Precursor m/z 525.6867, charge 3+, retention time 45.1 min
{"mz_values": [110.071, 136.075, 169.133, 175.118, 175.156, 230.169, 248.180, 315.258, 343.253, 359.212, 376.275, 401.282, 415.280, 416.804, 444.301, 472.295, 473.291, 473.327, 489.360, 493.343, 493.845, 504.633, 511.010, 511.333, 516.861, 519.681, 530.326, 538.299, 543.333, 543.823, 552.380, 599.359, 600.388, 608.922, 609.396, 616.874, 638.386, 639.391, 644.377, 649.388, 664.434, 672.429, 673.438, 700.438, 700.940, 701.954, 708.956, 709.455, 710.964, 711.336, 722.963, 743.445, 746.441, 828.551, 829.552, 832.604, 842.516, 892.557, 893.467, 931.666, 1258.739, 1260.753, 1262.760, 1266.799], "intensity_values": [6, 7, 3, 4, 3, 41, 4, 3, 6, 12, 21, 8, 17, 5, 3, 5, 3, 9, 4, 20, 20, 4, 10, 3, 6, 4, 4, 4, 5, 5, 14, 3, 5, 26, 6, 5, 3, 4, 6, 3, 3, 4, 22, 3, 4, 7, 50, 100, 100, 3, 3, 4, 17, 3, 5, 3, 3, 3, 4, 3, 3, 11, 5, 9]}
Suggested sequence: (tmt)-EIATVVK(tmt)K(tmt), 98%
Elemental formula: C64[13C]12H134N13[15N]3O18; Intensity explained: 24%; Neutral mass: 1574.038 Da
What each peak is: 230.17 (cleaved tag); 608.92 (y7^2); 376.28 (y1); 552.38 (y6^2); 359.21 (b1); 516.86 (y5^2); 644.38 (b4); 600.39 (b7^2); 472.30 (b2); 543.33 (b3); 416.80 (y3^2); 743.45 (b5); 519.68 (p-18^3); 444.30 (a2); 931.67 (y4); 842.52 (b6); 832.60 (y3); 473.29 (b2 M+1)

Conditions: The sample was taken from Felis catus. Sample conditions: material: kidney cortex. Protein digestion was performed with trypsin. Instrument of acquisition: Orbitrap Fusion Lumos.